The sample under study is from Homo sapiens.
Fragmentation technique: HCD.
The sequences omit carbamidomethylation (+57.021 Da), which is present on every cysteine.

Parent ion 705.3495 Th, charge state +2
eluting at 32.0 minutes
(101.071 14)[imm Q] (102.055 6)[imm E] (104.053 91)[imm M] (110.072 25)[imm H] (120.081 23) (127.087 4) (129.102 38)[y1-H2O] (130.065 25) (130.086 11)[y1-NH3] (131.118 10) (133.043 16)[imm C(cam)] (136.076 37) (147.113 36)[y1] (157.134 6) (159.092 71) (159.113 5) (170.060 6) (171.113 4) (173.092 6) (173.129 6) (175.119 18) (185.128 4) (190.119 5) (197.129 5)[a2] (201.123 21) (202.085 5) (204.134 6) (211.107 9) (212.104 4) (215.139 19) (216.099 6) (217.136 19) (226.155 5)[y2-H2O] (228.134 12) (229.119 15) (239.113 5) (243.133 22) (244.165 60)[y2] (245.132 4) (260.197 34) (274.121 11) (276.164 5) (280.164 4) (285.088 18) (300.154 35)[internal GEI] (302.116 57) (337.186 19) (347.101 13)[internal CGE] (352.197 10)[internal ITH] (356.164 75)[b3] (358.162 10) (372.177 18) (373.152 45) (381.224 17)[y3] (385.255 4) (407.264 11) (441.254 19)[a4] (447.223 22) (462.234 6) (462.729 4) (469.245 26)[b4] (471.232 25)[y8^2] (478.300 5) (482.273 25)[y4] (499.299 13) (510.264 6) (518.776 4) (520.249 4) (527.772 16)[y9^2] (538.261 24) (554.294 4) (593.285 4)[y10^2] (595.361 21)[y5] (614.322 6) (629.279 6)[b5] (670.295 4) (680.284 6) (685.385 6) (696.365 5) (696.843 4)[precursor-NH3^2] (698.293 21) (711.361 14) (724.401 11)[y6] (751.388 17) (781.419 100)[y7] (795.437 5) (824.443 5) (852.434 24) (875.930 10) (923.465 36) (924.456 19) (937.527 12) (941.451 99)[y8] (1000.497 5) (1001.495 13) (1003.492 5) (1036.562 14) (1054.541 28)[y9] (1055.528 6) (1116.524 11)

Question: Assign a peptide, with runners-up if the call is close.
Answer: (-17.03)-QIMLCGEITHPK
Estimated probability: 0.99

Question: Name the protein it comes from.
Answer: SPATS2-like protein (SPATS2L, Q9NUQ6), residues 347 to 358.